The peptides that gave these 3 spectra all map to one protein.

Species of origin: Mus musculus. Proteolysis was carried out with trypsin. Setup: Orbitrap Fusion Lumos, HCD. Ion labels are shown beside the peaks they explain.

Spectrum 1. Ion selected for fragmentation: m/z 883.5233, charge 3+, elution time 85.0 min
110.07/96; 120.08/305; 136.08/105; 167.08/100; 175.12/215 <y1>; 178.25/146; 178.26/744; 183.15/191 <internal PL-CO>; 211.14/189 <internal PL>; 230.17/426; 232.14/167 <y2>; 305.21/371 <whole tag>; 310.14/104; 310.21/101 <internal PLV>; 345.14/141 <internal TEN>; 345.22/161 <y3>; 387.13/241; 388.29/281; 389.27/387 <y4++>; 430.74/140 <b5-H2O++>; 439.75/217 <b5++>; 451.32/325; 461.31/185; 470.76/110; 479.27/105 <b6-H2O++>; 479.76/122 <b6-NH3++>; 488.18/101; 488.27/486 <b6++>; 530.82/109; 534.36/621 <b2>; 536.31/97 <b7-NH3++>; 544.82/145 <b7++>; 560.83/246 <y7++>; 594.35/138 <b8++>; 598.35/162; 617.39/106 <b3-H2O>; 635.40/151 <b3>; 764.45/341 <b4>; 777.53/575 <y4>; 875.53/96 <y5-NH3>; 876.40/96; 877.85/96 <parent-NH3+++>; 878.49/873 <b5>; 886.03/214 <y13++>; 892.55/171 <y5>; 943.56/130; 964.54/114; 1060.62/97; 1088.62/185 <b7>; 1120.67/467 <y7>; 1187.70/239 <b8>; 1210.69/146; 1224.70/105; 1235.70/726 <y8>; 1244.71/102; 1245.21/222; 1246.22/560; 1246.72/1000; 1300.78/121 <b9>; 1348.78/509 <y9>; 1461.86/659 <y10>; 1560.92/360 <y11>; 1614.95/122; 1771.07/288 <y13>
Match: TK[TMTpro]TENPLVLIDEVDK[TMTpro]IGR
Confidence: 99%

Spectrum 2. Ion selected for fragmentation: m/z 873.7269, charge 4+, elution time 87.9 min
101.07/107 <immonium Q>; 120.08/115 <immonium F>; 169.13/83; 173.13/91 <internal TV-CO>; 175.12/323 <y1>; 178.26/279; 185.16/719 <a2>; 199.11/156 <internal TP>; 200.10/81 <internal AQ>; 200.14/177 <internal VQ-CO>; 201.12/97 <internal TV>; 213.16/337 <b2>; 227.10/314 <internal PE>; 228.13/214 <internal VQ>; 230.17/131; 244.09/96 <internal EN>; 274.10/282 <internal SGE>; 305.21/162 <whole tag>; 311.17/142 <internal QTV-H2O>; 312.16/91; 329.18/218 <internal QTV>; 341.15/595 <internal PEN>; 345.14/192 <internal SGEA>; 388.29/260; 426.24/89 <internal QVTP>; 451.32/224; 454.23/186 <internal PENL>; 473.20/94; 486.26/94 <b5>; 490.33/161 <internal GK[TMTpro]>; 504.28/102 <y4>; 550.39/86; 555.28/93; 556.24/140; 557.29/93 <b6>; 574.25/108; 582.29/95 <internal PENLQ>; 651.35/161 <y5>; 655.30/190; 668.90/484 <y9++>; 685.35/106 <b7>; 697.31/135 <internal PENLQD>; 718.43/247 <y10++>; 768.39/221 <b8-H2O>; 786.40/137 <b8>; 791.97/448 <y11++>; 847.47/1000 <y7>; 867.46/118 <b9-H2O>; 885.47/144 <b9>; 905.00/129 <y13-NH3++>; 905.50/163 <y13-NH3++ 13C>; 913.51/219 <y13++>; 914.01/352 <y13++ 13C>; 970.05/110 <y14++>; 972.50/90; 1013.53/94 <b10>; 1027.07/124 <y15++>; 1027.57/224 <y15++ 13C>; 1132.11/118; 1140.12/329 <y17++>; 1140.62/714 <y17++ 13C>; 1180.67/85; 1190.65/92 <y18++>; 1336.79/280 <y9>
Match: IVSGEAQTVQVTPENLQDFVGK[TMTpro]PVFTVER
Confidence: 99%

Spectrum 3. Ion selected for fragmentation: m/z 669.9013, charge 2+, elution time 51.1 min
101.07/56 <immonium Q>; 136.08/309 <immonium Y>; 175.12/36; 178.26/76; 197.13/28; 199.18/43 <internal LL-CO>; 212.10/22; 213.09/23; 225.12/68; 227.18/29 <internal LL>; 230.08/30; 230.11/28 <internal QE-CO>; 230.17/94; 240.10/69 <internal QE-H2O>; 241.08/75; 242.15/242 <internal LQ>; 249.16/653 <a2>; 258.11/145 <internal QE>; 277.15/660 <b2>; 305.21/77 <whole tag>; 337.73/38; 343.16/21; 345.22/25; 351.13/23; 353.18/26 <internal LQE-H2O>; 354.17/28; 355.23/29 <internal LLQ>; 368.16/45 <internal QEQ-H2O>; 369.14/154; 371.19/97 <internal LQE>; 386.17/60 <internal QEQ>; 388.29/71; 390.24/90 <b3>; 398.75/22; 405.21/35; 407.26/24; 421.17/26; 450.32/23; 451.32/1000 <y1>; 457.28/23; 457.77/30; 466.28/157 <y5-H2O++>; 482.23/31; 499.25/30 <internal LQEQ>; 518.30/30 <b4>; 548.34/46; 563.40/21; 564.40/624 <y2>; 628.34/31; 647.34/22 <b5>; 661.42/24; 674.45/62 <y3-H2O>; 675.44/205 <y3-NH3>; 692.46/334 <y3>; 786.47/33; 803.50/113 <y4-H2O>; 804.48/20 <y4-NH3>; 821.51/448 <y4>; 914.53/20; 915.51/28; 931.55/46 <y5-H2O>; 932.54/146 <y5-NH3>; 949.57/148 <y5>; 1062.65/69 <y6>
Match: YLLQEQLK[TMTpro]
Confidence: 99%

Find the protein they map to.
Lon protease homolog, mitochondrial (Lonp1, Q8CGK3).

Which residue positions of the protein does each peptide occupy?
YLLQEQLK (383-390), TKTENPLVLIDEVDKIGR (569-586), IVSGEAQTVQVTPENLQDFVGKPVFTVER (716-744).

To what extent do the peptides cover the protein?
Of 949 residues, they cover 55 (6%).